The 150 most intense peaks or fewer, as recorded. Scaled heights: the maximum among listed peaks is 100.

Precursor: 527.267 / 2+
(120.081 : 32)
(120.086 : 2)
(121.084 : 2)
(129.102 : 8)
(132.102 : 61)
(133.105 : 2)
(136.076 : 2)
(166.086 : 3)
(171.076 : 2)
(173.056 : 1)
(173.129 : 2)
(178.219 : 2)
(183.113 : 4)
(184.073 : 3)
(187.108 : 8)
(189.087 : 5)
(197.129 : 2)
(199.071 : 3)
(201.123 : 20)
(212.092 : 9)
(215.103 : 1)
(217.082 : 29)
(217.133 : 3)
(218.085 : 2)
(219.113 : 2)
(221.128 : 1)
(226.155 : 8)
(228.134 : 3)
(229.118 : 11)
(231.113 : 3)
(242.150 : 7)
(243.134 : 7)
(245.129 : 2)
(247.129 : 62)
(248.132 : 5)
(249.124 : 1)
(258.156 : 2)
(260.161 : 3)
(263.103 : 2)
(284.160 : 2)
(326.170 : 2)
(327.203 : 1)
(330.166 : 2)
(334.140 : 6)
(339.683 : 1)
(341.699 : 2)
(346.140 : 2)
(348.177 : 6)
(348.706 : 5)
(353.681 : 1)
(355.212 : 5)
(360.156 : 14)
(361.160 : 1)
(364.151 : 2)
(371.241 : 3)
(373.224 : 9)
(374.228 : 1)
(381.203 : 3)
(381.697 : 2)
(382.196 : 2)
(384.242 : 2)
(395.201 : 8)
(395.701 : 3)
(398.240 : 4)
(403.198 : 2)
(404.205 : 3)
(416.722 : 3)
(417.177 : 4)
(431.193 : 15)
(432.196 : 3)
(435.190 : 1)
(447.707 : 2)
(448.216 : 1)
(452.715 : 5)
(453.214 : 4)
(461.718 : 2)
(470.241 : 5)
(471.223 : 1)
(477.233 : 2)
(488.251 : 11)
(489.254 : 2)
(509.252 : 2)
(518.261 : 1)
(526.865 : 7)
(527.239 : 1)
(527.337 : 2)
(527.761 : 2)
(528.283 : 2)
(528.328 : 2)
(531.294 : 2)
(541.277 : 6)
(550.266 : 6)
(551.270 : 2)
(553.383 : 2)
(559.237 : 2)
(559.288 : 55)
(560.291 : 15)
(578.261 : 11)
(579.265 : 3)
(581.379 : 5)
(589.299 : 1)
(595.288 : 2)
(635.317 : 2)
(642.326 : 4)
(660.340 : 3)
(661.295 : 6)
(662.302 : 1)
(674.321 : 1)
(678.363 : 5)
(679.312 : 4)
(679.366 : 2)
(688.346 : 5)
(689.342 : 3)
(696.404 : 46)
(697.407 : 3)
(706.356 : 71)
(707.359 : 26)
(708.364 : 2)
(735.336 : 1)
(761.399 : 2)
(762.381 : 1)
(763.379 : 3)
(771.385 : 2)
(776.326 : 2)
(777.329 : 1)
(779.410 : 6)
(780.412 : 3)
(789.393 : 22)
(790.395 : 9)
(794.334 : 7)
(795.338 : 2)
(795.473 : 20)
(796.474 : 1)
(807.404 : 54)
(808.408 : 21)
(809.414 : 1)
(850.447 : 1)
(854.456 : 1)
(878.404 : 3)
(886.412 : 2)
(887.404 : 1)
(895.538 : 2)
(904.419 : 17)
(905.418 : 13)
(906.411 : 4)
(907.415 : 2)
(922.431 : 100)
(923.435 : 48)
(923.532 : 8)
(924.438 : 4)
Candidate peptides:
1. KPFDAFTDL, probability 0.99
Mods: none
Intensity explained: 74%
Backbone bonds with an ion: 7 of 8
Source protein: Vitronectin (VTN, P04004)
Protein positions: 159-167
Species: Homo sapiens
Stretches of unproven order: K1-P2
Fragment matches: 132.102 = y1; 247.129 = y2; 348.177 = y3; 226.155 = b2; 373.224 = b3; 488.251 = b4; 559.288 = b5; 706.356 = b6; 353.681 = b6++; 807.404 = b7; 404.205 = b7++; 922.431 = b8; 461.718 = b8++; 229.118 = y2-H2O; 330.166 = y3-H2O; 477.233 = y4-H2O; 355.212 = b3-H2O; 470.241 = b4-H2O; 471.223 = b4-NH3; 541.277 = b5-H2O; 688.346 = b6-H2O; 789.393 = b7-H2O; 395.201 = b7-H2O++; 904.419 = b8-H2O; 452.715 = b8-H2O++; 531.294 = a5; 678.363 = a6; 779.410 = a7; 518.261 = parent-H2O++; 189.087 = internal TD-CO; 199.071 = internal TD-H2O; 217.082 = internal TD; 217.133 = internal PF-CO; 219.113 = internal AF; 221.128 = internal FT-CO; 231.113 = internal FT-H2O; 245.129 = internal PF; 249.124 = internal FT; 263.103 = internal FD; 334.140 = internal FDA; 346.140 = internal FTD-H2O; 360.156 = internal PFD; 364.151 = internal FTD; 431.193 = internal PFDA; 435.190 = internal DAFT; 578.261 = internal PFDAF; 679.312 = internal PFDAFT; 120.081 = immonium F; 121.084 = immonium F 13C; 133.105 = y1 13C; 218.085 = internal TD 13C; 248.132 = y2 13C; 361.160 = internal PFD 13C; 374.228 = b3 13C; 395.701 = b7-H2O++ 13C; 432.196 = internal PFDA 13C; 453.214 = b8-H2O++ 13C; 489.254 = b4 13C; 560.291 = b5 13C; 579.265 = internal PFDAF 13C; 679.366 = a6 13C; 707.359 = b6 13C; 708.364 = b6 13C2; 780.412 = a7 13C; 790.395 = b7-H2O 13C; 808.408 = b7 13C; 809.414 = b7 13C2; 905.418 = b8-H2O 13C; 923.435 = b8 13C; 924.438 = b8 13C2

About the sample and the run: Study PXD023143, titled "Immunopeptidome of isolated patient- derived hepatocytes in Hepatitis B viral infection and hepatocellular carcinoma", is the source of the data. Derived from Homo sapiens. No enzymatic digestion preceded the measurement of these peptides. Precursors were fragmented using HCD; instrument: Orbitrap Fusion Lumos.